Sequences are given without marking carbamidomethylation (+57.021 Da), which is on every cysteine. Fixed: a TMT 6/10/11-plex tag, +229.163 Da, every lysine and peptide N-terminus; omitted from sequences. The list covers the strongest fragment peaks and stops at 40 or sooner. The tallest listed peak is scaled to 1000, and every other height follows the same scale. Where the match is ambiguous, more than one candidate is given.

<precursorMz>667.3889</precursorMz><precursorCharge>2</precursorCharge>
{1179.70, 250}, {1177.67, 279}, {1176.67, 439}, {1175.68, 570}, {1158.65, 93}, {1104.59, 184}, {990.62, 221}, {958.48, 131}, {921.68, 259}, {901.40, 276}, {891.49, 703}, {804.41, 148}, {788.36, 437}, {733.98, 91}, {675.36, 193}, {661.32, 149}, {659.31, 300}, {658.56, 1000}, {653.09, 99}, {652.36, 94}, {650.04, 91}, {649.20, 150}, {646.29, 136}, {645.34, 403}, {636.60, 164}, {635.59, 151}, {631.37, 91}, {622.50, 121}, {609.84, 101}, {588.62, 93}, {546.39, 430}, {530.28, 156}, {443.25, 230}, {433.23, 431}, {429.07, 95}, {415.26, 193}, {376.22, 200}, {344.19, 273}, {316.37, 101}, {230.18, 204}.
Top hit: NVSEELGK (0.99)
Monoisotopic mass: 1332.7655 Da
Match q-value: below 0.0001
Fragment annotation:
658.56 parent-H2O++
891.49 y(6)
788.36 b(5)
433.23 y(2)
546.39 y(3)
659.31 b(4)
901.40 b(6)
344.19 b(1)
443.25 b(2)
990.62 y(7)
376.22 y(1)
415.26 a(2) or y(2)-H2O
675.36 y(4)
530.28 b(3)
804.41 y(5)
958.48 b(7)
631.37 a(4)

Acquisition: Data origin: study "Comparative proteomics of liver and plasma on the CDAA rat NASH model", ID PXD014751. Organism of origin: Rattus norvegicus. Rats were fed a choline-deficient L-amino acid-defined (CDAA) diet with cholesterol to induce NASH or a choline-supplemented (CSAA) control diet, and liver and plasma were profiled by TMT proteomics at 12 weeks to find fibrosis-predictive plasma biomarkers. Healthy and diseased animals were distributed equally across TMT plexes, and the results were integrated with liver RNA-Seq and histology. Liver homogenised, or plasma depleted of six abundant proteins; SDS denaturation, TCEP/iodoacetamide, acetone precipitation, trypsin/LysC digest, TMT labelling, high-pH reversed-phase fractionation into 8 fractions; nanoLC C18 75 cm, Orbitrap Fusion Lumos SPS-MS3. Sample conditions: strain: Han Wistar (RjHan:WI); time: 12 weeks on diet; diet: CDAA and CSAA animals mixed in one TMT plex. The sample was digested using trypsin. Recorded with CID fragmentation (instrument: Orbitrap Fusion Lumos). Fragment tolerance: 0.5 m/z.